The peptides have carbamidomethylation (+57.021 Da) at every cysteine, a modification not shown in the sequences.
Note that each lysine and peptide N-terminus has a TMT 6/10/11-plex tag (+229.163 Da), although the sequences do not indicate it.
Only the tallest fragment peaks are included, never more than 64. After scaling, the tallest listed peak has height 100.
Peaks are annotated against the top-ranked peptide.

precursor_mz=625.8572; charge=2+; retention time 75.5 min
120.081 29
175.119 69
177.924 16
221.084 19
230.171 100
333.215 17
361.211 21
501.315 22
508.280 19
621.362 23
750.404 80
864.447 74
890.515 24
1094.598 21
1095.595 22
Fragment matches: 230.171: whole tag | 750.404: b4 | 864.447: b5 | 175.119: y1 | 120.081: F immonium | 890.515: y7 | 621.362: b3 | 501.315: y4 | 361.211: b1 | 508.280: b2 | 333.215: a1
Putative peptide: MFLENVIR, 0.99
Chemical formula: C54[13C]4H96N13[15N]O14S
Backbone bonds with an ion: 6 of 7
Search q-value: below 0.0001
Protein's organism: Danio rerio
Measured neutral mass: 1249.700 Da
Order not fixed by the main ion series: V6-I7

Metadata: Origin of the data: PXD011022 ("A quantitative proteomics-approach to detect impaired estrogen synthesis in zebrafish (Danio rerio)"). Sample: Danio rerio. Experimental condition: material: testis; time: 21 days exposure. Proteolytic enzyme: trypsin. For these measurements the instrument was Q Exactive.